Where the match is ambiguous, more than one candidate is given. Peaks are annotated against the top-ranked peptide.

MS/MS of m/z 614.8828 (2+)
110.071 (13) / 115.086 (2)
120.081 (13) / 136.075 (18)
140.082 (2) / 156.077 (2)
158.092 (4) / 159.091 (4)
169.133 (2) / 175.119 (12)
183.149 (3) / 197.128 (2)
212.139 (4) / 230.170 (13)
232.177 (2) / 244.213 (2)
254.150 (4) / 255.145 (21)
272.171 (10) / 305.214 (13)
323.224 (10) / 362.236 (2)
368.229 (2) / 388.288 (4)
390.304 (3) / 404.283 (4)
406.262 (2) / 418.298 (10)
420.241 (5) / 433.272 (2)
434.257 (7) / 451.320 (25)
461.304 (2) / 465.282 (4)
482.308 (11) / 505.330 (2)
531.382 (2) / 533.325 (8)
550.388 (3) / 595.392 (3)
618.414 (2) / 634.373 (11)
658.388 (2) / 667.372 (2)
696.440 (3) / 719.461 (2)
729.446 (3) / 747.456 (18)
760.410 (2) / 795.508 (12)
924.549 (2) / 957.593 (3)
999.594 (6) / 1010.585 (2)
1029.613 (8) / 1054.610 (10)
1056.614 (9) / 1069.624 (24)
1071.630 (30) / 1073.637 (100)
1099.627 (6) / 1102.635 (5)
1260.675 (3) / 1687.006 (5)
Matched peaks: y1 +R 175.119 | y2 +P 272.171 | y4 +PL 482.308 | y5 +L 595.392 | y6 +T 696.440 | y7 +V 795.508 | b1 +[TMTpro]-E 434.257 | b2 +V 533.325 | b3 +T 634.373 | b4 +L 747.456 | b6 +PL 957.593 | y1-NH3 158.092 | y2-NH3 255.145 | y3-NH3 368.229 | y4-NH3 465.282 | b4-H2O 729.446 | a1 406.262 | a2 505.330 | a4 719.461 | whole tag 305.214
Peptide call: [TMTpro]-EVTLPLPR
Assignment confidence: 99%
Could also be: none found
Monoisotopic mass: 1227.7512 Da; Source protein: Collagen alpha-1(XII) chain (Col12a1, Q60847); Residues: 1561-1568; Protein's organism: Mus musculus

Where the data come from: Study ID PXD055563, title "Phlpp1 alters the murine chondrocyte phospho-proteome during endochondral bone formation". The sample analysed here came from Mus musculus. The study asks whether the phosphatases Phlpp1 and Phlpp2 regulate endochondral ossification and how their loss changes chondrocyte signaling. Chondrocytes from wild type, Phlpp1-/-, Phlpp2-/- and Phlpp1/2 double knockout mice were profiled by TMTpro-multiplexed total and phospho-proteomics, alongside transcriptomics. The sample: material: chondrocytes; extract: total protein (unenriched); fraction: 07. Digestion protease: trypsin. The mass spectrometer used for acquisition was Orbitrap Fusion Lumos.